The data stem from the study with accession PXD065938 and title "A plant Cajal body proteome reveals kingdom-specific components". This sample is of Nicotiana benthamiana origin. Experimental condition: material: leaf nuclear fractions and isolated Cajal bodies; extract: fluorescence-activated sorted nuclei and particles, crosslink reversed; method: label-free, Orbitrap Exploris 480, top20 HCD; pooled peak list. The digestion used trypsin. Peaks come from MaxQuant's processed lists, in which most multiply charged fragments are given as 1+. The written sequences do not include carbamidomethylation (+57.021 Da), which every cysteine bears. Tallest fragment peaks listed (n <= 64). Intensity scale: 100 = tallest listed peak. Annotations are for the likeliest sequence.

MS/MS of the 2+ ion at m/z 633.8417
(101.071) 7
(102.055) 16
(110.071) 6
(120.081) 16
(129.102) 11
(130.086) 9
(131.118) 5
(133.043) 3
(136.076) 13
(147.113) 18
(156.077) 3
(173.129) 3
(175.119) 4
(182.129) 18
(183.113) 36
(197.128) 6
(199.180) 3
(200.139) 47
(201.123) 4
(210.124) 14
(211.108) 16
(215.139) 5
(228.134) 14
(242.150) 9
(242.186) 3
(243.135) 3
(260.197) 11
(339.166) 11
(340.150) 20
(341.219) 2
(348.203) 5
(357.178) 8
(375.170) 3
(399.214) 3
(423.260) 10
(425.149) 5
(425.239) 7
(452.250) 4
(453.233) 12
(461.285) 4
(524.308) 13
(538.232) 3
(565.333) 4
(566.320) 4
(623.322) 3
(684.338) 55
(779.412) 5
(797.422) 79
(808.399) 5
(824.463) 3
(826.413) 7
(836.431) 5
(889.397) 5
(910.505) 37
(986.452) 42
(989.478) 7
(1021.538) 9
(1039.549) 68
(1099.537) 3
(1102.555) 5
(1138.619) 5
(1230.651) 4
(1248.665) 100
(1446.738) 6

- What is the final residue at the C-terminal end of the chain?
  It is lysine (K).

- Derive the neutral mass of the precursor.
  By the relation M = (m/z − 1.00728) × 2, M is 1265.669 Da.

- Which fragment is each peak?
  y6 at 797.422 | y8 at 1039.549 | y5 at 684.338 | a2 at 200.139 | y7 at 910.505 | b3-NH3 at 340.150 | y1 at 147.113 | immonium E at 102.055 | b2-NH3 at 211.108 | b2 at 228.134 | b2-H2O at 210.124 | y4 at 524.308 | immonium Y at 136.076 | b4-NH3 at 453.233 | b3-H2O at 339.166 | y1-H2O at 129.102 | y2 at 260.197 | y3 at 423.260 | y8-H2O at 1021.538 | y1-NH3 at 130.086 | b3 at 357.178 | b7-H2O at 826.413 | b8-H2O at 989.478 | a1 at 101.071 | internal EI-CO at 215.139 | y9 at 1138.619 | internal CTY at 425.149 | b9-H2O at 1102.555 | y6-H2O at 779.412 | b4-H2O at 452.250 | b5-H2O at 565.333 | b5-NH3 at 566.320 | internal LCTY at 538.232 | y2-H2O at 242.186 | y6²⁺ at 399.214 | internal LCT at 375.170 | internal EI at 243.135 | immonium C(cam) at 133.043

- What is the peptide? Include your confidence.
  QVEILCTYLK 99%

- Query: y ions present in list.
  y1, y2, y3, y4, y5, y6, y7, y8 and y9.

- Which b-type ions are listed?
  b2 and b3.